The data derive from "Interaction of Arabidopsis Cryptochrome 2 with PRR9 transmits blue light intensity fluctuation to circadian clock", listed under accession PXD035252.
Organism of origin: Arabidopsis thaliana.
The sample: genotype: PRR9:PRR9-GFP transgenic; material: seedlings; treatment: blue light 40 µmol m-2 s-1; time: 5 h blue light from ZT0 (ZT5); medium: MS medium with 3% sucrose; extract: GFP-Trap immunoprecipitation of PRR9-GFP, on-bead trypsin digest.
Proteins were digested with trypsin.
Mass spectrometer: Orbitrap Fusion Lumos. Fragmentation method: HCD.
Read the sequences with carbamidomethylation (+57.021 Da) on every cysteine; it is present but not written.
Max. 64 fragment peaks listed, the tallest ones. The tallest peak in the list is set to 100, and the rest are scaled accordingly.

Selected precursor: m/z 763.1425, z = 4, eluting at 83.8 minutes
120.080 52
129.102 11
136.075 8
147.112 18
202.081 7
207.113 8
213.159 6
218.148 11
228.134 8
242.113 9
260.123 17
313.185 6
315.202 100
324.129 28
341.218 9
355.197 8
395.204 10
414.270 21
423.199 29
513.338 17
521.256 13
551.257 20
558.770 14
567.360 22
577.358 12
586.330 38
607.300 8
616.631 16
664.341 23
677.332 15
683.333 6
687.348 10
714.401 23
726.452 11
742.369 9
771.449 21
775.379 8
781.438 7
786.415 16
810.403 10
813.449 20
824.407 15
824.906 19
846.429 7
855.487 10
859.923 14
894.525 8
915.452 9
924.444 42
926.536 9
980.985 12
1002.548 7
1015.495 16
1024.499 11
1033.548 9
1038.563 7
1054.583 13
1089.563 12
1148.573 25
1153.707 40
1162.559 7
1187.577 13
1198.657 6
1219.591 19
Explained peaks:
mz,ion
120.080,immonium F
129.102,y1-18
147.112,y1
218.148,y2
313.185,internal-NVV
315.202,y3
414.270,y4
513.338,y5
567.360,b5
616.631,b17^3
683.333,b19^3
726.452,y7
771.449,b7
775.379,b21^3
824.407,b15^2
824.906,b15^2 13C
855.487,y8
859.923,b16^2
915.452,b17-18^2
924.444,b17^2
980.985,b18^2
1002.548,y9
1015.495,b19-18^2
1024.499,b19^2
1033.548,b9
1148.573,b10
1162.559,b21^2
1219.591,b11
What it could be:
  RPLTVFGFDDAPHGHAEISFENVVVPAK	99%
Elemental formula: C140H209N37O40
Calculated monoisotopic mass: 3048.5458 Da
Matched intensity: 52%
Cleavages seen: 17 of 27
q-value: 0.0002
Order not shown by the fragments: R1-V5, F6-G7, F8-D9, P12-H15, N22-V23